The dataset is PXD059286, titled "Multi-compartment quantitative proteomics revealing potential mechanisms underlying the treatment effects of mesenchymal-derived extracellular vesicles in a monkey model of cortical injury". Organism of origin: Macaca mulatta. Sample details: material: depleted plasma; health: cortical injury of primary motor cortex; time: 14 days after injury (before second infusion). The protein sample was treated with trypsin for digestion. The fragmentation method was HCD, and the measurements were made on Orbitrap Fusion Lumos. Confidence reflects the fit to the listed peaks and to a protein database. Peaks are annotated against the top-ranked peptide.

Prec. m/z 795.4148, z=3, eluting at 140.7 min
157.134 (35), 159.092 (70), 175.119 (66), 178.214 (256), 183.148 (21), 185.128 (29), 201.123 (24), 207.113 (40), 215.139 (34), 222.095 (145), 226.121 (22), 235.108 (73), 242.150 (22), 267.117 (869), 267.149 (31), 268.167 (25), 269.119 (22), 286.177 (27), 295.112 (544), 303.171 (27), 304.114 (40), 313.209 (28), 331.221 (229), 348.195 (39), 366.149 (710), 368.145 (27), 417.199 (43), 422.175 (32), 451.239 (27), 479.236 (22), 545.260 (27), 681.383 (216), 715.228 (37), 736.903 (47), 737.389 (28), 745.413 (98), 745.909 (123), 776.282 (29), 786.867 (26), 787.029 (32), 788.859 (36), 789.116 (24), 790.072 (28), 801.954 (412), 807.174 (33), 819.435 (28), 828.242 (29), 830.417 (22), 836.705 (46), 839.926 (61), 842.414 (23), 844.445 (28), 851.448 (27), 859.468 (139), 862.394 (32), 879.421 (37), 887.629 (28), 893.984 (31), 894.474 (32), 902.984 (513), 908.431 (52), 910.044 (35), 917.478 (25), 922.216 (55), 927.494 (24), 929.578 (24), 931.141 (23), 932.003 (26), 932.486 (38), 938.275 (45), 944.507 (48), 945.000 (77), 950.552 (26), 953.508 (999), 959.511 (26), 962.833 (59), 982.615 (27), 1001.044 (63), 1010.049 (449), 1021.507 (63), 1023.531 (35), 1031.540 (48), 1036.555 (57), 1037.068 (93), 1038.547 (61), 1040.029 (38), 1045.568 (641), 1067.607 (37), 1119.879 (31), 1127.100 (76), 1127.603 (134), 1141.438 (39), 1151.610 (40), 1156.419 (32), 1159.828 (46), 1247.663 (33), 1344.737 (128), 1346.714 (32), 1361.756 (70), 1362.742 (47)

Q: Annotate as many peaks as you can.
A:
157.134 AL-CO internal
175.119 y1
185.128 AL internal
201.123 LS internal
207.113 YA-CO internal
215.139 LT internal
226.121 QP internal
235.108 YA internal
242.150 LQ internal
267.117 a2
268.167 ALT-H2O internal
286.177 ALT internal
295.112 b2
304.114 TSD internal
313.209 y2-H2O
331.221 y2
348.195 YAL internal
366.149 b3
417.199 LTSD internal
451.239 a4
479.236 b4
681.383 y12^2
736.903 y13-NH3^2
745.413 y13^2
745.909 y13^2 isotope
801.954 y14^2
859.468 y15^2
893.984 y16-H2O^2
894.474 y16-NH3^2
902.984 y16^2
908.431 y8-NH3
944.507 y17-H2O^2
945.000 y17-NH3^2
953.508 y17^2
1001.044 y18-H2O^2
1010.049 y18^2
1021.507 y9-NH3
1036.555 y19-H2O^2
1045.568 y19^2
1127.100 y20^2
1127.603 y20^2 isotope
1151.610 y10
1344.737 y12-NH3
1346.714 b12
1361.756 y12

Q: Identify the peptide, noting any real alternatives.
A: MYALTSDLQPLLLSTFSGDRR [confident, 99%]